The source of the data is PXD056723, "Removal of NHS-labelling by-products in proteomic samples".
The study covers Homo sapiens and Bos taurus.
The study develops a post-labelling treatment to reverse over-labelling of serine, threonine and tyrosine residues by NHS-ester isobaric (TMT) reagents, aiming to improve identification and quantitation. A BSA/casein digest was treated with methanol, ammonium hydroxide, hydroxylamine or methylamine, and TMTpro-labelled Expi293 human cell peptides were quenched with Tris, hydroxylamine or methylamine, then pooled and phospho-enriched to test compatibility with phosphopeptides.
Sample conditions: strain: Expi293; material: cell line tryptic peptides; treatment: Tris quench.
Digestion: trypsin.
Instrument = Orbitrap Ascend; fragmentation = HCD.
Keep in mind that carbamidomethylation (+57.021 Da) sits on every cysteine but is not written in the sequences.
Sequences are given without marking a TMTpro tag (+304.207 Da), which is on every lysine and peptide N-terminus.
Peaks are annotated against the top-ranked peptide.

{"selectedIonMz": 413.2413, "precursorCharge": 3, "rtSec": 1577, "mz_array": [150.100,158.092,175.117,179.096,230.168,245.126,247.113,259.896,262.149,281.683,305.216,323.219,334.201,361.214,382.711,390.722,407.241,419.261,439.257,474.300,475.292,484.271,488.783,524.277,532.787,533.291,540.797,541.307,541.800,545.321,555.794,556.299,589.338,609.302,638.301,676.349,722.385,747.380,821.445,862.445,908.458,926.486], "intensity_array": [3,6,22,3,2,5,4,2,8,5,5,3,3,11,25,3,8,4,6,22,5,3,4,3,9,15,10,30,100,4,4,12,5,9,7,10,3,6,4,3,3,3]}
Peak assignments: {"175.117": "y1 +R", "262.149": "y2 +S", "361.214": "y3 +V", "474.300": "y4 +I", "589.338": "y5 +D", "676.349": "y6 +S", "281.683": "b2 2+ +TR", "382.711": "b4 2+ +SD", "439.257": "b5 2+ +I", "488.783": "b6 2+ +V", "158.092": "y1-NH3", "245.126": "y2-NH3", "747.380": "b4-NH3", "407.241": "parent-H2O 3+"}
Top hit: TRSDIVSR [99%]
Chemical formula: C45[13C]7H93N15[15N]2O17
Theoretical neutral mass: 1236.7111 Da
Precursor error: -7.3 ppm
Matched intensity: 36%
Backbone bonds with an ion: 6 of 7
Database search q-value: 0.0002
Measured neutral mass: 1236.702 Da
Order taken from the database: T1-R2